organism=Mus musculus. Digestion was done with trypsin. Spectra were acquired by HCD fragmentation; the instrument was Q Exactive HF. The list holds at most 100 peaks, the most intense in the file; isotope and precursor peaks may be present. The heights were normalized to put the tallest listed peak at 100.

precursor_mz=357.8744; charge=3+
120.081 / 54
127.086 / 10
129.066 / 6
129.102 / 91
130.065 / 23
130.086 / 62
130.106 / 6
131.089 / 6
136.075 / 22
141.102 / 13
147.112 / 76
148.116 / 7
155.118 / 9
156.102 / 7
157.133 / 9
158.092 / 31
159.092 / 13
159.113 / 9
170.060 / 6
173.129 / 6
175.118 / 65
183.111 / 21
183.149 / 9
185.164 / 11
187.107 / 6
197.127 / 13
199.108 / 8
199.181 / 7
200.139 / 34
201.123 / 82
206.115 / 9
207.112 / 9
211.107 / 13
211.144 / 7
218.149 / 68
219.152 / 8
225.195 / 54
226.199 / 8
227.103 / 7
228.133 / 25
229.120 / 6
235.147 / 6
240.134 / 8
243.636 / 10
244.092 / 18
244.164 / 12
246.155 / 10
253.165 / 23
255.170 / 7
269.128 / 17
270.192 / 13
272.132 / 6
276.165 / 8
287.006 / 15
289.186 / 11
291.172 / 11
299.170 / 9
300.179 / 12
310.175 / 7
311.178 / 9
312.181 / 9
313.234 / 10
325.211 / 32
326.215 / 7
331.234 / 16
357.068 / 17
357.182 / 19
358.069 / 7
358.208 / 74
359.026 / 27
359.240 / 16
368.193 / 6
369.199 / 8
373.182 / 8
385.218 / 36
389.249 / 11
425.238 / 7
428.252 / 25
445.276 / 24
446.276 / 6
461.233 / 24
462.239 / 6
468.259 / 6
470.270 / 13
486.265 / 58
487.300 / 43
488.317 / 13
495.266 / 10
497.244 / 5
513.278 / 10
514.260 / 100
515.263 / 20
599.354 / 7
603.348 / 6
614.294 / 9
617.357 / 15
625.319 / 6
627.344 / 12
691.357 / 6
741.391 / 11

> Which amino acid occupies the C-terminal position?
K, that is, lysine.

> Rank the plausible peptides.
LRDEINLAK
Posterior probability: 99%

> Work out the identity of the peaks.
127.086 -> b2-NH3^2, 129.102 -> y1-H2O, 130.086 -> y1-NH3, 130.106 -> y1-H2O isotope, 131.089 -> y1-NH3 isotope, 147.112 -> y1, 148.116 -> y1 isotope, 200.139 -> y2-H2O, 201.123 -> y2-NH3, 218.149 -> y2, 219.152 -> y2 isotope, 253.165 -> b2-NH3, 270.192 -> b2, 299.170 -> internal NLA, 331.234 -> y3, 368.193 -> b3-NH3, 385.218 -> b3, 428.252 -> y4-NH3, 445.276 -> y4, 446.276 -> y4 isotope, 486.265 -> a4, 514.260 -> b4, 515.263 -> b4 isotope, 627.344 -> b5, 741.391 -> b6

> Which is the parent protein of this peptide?
Stromal interaction molecule 1 (Stim1, P70302), residues 286 to 294.

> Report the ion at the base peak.
m/z 514.260 corresponds to b4, i.e. the first 4 residues (LRDE), charge 1+.

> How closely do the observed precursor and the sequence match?
The theoretical value, m/z 357.8767, yields a relative error of -6.6 ppm.

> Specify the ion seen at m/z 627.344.
That peak, m/z 627.344, is b5: the first 5 residues (LRDEI), charge 1+.